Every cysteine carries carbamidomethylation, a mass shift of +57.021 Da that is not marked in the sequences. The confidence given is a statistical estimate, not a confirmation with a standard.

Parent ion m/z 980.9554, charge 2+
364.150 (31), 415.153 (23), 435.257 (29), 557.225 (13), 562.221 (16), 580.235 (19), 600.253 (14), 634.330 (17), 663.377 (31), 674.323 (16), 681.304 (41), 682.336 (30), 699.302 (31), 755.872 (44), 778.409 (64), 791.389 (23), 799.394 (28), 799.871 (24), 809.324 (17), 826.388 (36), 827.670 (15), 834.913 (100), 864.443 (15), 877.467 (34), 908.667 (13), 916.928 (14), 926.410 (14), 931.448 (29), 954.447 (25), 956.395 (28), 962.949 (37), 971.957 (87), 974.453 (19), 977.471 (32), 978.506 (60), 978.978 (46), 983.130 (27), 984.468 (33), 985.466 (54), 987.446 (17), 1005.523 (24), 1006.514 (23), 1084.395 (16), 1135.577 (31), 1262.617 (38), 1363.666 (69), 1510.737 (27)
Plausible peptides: none found
Measured neutral mass: 1959.896 Da

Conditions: Peptides were produced with trypsin as the protease.